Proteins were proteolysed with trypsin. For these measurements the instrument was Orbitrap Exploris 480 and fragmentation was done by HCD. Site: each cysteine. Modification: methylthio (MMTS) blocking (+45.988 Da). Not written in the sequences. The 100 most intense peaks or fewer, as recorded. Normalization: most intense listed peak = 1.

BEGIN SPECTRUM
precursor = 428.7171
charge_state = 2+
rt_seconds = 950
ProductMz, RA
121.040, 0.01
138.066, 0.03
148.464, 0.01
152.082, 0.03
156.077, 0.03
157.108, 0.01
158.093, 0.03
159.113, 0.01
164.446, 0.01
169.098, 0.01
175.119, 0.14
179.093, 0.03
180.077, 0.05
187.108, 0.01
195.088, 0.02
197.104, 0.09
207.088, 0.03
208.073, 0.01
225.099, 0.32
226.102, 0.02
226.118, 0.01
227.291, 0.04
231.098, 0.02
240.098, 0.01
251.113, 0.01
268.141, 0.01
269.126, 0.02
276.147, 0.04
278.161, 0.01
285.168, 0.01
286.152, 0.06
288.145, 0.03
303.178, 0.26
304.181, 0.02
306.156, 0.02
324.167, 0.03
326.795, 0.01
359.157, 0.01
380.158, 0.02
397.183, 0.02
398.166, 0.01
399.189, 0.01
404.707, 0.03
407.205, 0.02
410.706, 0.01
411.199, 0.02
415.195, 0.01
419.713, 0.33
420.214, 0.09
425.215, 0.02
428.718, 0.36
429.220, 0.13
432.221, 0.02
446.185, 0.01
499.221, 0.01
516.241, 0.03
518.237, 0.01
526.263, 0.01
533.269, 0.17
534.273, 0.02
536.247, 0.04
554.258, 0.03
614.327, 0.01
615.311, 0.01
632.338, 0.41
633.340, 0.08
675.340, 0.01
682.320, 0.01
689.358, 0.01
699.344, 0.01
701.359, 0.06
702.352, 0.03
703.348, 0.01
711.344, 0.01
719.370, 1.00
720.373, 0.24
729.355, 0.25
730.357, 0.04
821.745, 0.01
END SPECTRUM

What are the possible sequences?
1) HSVTEQR (0.99)

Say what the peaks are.
157.108 y1-H2O | 158.093 y1-NH3 | 159.113 internal SV-CO | 169.098 internal SV-H2O | 175.119 y1 | 187.108 internal SV | 197.104 a2 | 207.088 b2-H2O | 225.099 b2 | 226.102 b2 isotope | 231.098 internal TE | 285.168 y2-H2O | 286.152 y2-NH3 | 303.178 y2 | 304.181 y2 isotope | 306.156 b3-H2O | 324.167 b3 | 359.157 internal TEQ | 407.205 b4-H2O | 415.195 y3-NH3 | 419.713 parent-H2O++ | 420.214 parent-H2O++ isotope | 425.215 b4 | 428.718 parent++ | 429.220 parent++ isotope | 432.221 y3 | 516.241 y4-NH3 | 526.263 a5 | 533.269 y4 | 534.273 y4 isotope | 536.247 b5-H2O | 554.258 b5 | 614.327 y5-H2O | 615.311 y5-NH3 | 632.338 y5 | 633.340 y5 isotope | 682.320 b6 | 701.359 y6-H2O | 719.370 y6 | 720.373 y6 isotope

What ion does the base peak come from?
The peak at m/z 719.370 comes from y6, that is, the last 6 residues (SVTEQR), charge 1+.

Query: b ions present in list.
b2, b3, b4, b5 and b6.

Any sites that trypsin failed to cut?
There are none.